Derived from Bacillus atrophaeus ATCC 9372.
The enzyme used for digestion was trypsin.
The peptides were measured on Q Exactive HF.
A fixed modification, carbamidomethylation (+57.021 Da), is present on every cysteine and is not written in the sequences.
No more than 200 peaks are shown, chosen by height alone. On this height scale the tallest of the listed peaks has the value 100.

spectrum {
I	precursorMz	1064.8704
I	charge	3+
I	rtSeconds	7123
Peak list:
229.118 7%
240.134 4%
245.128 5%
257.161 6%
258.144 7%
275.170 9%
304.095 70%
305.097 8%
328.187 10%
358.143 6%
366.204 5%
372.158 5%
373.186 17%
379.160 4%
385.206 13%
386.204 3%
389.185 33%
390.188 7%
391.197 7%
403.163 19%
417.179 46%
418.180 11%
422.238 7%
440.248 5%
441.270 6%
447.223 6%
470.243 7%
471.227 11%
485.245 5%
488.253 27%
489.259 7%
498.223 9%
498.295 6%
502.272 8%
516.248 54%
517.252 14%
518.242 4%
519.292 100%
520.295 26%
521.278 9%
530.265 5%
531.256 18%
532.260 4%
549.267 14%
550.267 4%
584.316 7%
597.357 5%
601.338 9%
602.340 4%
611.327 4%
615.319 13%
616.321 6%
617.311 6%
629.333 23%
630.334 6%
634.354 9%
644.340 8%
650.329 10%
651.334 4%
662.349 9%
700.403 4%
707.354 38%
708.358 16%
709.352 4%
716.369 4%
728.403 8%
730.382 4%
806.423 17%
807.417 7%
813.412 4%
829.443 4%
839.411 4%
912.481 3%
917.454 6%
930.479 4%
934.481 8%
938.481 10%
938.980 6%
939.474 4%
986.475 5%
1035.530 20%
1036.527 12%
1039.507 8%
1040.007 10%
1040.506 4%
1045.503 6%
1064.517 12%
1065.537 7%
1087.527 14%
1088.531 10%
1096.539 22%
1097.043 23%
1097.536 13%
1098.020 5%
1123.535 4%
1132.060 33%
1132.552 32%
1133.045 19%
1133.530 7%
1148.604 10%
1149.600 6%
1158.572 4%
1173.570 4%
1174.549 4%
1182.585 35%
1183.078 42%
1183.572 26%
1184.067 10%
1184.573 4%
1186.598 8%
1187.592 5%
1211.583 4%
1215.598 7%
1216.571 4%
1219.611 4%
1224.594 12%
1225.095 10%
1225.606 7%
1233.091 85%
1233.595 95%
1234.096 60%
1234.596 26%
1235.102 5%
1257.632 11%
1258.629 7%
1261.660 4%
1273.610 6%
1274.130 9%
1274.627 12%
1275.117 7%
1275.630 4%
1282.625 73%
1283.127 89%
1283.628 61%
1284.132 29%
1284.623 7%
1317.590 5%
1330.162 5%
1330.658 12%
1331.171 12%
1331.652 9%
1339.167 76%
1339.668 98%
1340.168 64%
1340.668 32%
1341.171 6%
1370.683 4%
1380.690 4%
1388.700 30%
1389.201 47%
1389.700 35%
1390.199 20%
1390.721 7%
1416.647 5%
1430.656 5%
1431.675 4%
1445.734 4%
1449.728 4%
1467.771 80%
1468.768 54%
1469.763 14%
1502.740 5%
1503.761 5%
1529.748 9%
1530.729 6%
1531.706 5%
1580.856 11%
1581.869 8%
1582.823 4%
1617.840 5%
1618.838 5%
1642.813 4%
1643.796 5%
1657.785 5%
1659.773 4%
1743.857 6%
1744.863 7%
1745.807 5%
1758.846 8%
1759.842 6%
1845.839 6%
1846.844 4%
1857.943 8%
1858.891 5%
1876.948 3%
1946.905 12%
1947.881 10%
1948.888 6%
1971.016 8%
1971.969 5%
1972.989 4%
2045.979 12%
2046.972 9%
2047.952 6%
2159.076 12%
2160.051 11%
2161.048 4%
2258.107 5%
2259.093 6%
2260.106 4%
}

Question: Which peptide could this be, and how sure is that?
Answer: GMDIVIVTTANSDEEARELLTQVGMPFQK
Confidence in the match: confident, 99%

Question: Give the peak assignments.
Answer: [(229.118, "DI internal"), (245.128, "PF internal"), (257.161, "y2-H2O"), (258.144, "y2-NH3"), (275.170, "y2"), (304.095, "b3"), (305.097, "b3 M+1"), (328.187, "DIV internal"), (373.186, "PFQ internal"), (386.204, "TQVG internal"), (389.185, "a4"), (390.188, "a4 M+1"), (417.179, "b4"), (418.180, "b4 M+1"), (422.238, "y3"), (441.270, "DIVI internal"), (488.253, "a5"), (489.259, "a5 M+1"), (502.272, "y4-NH3"), (516.248, "b5"), (517.252, "b5 M+1"), (519.292, "y4"), (520.295, "y4 M+1"), (601.338, "a6"), (602.340, "a6 M+1"), (611.327, "b6-H2O"), (629.333, "b6"), (630.334, "b6 M+1"), (650.329, "y5"), (651.334, "y5 M+1"), (700.403, "a7"), (707.354, "y6"), (708.358, "y6 M+1"), (728.403, "b7"), (806.423, "y7"), (829.443, "b8"), (912.481, "b9-H2O"), (917.454, "y8-NH3"), (930.479, "b9"), (934.481, "y8"), (938.481, "y16 2+"), (938.980, "y16 2+ M+1"), (939.474, "y16 2+ M+2"), (1035.530, "y9"), (1036.527, "y9 M+1"), (1039.507, "y18 2+"), (1040.007, "y18 2+ M+1"), (1040.506, "y18 2+ M+2"), (1087.527, "y19-H2O 2+"), (1096.539, "y19 2+"), (1097.043, "y19 2+ M+1"), (1097.536, "y19 2+ M+2"), (1123.535, "y20-NH3 2+"), (1132.060, "y20 2+"), (1132.552, "y20 2+ M+1"), (1133.045, "y20 2+ M+2"), (1148.604, "y10"), (1149.600, "y10 M+1"), (1173.570, "y21-H2O 2+"), (1182.585, "y21 2+"), (1183.078, "y21 2+ M+1"), (1183.572, "y21 2+ M+2"), (1184.067, "y21 2+ M+3"), (1224.594, "y22-NH3 2+"), (1225.095, "y22-NH3 2+ M+1"), (1225.606, "y22-NH3 2+ M+2"), (1233.091, "y22 2+"), (1233.595, "y22 2+ M+1"), (1234.096, "y22 2+ M+2"), (1234.596, "y22 2+ M+3"), (1273.610, "y23-H2O 2+"), (1274.130, "y23-NH3 2+"), (1274.627, "y23-NH3 2+ M+1"), (1282.625, "y23 2+"), (1283.127, "y23 2+ M+1"), (1283.628, "y23 2+ M+2"), (1284.132, "y23 2+ M+3"), (1330.162, "y24-H2O 2+"), (1330.658, "y24-NH3 2+"), (1331.171, "y24-NH3 2+ M+1"), (1339.167, "y24 2+"), (1339.668, "y24 2+ M+1"), (1340.168, "y24 2+ M+2"), (1340.668, "y24 2+ M+3"), (1388.700, "y25 2+"), (1389.201, "y25 2+ M+1"), (1389.700, "y25 2+ M+2"), (1390.199, "y25 2+ M+3"), (1390.721, "y12"), (1502.740, "y27 2+"), (1857.943, "y16-H2O")]

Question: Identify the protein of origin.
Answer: Large ribosomal subunit protein uL5 (rplE, A0ABM5M3M0), residues 151 to 179.